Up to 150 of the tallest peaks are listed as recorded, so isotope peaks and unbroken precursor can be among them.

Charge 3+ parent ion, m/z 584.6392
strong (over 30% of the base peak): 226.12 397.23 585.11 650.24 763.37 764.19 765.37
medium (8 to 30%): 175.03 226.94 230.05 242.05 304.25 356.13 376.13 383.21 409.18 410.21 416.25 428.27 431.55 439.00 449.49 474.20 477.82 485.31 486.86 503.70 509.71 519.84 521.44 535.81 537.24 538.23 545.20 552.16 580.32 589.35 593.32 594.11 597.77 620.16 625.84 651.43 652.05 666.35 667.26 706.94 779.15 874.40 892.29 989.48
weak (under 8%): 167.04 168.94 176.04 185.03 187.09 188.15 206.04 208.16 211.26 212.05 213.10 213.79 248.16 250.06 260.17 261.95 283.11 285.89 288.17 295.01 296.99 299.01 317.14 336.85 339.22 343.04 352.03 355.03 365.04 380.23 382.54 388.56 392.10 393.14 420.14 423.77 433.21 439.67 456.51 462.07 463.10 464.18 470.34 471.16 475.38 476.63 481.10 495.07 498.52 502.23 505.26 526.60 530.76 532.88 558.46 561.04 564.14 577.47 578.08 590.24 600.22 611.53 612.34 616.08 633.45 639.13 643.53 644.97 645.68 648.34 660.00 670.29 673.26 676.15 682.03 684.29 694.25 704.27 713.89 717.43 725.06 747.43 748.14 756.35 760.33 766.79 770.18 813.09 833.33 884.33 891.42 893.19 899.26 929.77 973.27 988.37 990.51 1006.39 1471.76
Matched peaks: 175.03 [y1 +R]; 409.18 [y3 +FS]; 537.24 [y4 +Q]; 763.37 [y6 +LI]; 580.32 [y10++]; 397.23 [b1 +(tmt)-S(ph)]; 593.32 [b3 +PV]; 764.19 [b5 +GN]; 431.55 [b6++ +P]; 989.48 [b7 +Q]; 392.10 [y3-NH3]; 874.40 [y7-NH3]; 666.35 [b5-H3PO4]; 650.24 [b4 or y5]; 410.21 [y3 isotope]; 765.37 [b5 isotope]; 990.51 [b7 isotope]
Shortlist:
  (tmt)-S(ph)PVGNPQLIQFSR [99%]
Monoisotopic mass: 1750.8970 Da | Precursor error: -0.7 ppm | Backbone bonds with an ion: 8 of 12 | Taxon: Homo sapiens | Stretches of unproven order: P2-V3, G4-N5, F11-S12

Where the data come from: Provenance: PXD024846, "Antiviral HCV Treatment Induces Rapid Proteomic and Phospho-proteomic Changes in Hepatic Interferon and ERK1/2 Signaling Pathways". The sample derives from Homo sapiens. Lysates reduced, alkylated, methanol/chloroform precipitated, LysC/trypsin digested, TMT10plex labelled, pooled; Fe-NTA phosphopeptide enrichment; nanoLC C18 Orbitrap, SPS-MS3 (HCD) and a second HCD-MS2 ion-trap analysis. Sample details: material: liver biopsy; clinical group: chronic hepatitis C virus infection; treatment: before and after direct-acting antiviral therapy mixed in TMT plex. Acquisition instrument: Orbitrap Fusion. Fragment tolerance: 0.5 m/z.